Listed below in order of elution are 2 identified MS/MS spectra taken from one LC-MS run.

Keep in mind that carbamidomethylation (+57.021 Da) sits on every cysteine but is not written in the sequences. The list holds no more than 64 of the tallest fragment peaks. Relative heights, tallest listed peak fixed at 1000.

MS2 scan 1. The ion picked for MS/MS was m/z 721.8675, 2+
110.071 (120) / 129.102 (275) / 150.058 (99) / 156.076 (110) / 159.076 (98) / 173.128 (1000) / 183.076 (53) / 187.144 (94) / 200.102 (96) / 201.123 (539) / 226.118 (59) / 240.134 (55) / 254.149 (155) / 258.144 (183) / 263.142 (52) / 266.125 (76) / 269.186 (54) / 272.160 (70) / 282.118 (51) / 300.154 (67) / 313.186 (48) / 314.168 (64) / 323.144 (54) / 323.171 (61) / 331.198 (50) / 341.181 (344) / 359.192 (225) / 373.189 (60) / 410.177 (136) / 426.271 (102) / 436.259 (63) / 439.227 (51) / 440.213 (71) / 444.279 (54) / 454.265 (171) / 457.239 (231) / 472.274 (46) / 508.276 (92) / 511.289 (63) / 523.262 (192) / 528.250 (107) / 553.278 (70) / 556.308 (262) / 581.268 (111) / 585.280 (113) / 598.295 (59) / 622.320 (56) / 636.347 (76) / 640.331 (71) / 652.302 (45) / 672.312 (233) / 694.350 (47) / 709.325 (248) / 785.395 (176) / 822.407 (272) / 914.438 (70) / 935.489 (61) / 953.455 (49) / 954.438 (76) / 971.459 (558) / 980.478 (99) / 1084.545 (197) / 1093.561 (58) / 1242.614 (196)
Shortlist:
- SLGTLGEISGHQLM, probability 90%
Calculated monoisotopic mass: 1441.7235 Da
Matched peaks:
mz,ion
173.128,a2
971.459,y9
201.123,b2
341.181,b4-H2O
672.312,y6
359.192,b4
1084.545,y10
1242.614,y12
258.144,b3
785.395,y7
454.265,b5-H2O
254.149,internal-LGT-H2O
410.177,internal-SGHQ
110.071,H immonium
585.280,y5
150.058,y1
159.076,internal-GT
954.438,y9-NH3
266.125,internal-HQ
640.331,b7-H2O
914.438,y8
272.160,internal-LGT
300.154,internal-LGE
511.289,b6-H2O
373.189,y3-H2O
240.134,b3-H2O
323.144,internal-GHQ
444.279,a5
263.142,y2
282.118,internal-SGH
331.198,a4
953.455,y9-H2O
472.274,b5

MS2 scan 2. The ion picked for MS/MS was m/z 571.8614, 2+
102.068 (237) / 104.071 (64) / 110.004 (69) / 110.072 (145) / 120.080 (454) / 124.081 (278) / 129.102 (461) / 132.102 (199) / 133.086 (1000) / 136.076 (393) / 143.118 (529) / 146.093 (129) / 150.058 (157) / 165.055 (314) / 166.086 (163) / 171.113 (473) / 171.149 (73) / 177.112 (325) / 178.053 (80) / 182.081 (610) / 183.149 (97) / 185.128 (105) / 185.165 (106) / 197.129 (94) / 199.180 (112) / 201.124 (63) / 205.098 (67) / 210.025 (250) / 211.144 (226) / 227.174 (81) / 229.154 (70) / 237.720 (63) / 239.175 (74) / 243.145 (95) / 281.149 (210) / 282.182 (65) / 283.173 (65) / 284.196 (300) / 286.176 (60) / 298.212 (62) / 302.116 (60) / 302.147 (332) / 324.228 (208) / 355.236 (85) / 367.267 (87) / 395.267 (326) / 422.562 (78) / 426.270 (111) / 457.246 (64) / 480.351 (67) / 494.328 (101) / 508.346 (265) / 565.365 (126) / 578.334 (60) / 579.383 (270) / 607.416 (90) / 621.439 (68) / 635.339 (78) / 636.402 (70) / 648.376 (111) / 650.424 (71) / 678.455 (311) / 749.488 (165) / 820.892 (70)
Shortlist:
- AVLAPLIALVY, probability 99%
Calculated monoisotopic mass: 1141.7111 Da
Matched peaks:
mz,ion
182.081,y1
143.118,a2
171.113,b2
136.076,Y immonium
395.267,internal-LAPL
678.455,b7
284.196,b3
508.346,internal-PLIAL
281.149,y2
324.228,internal-PLI
749.488,b8
565.365,b6
607.416,internal-PLIALV
355.236,b4
282.182,internal-LAP
298.212,internal-LIA

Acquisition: In terms of species, the sample is from Homo sapiens. Recorded for this sample: material: prefrontal cortex, sarkosyl-insoluble filament extract; clinical group: FTLD-TDP type C; extract: sarkosyl-insoluble, chymotrypsin digest; fraction: 4. Cleavage enzyme: chymotrypsin. MS2 spectra: HCD, acquired on Q Exactive Plus.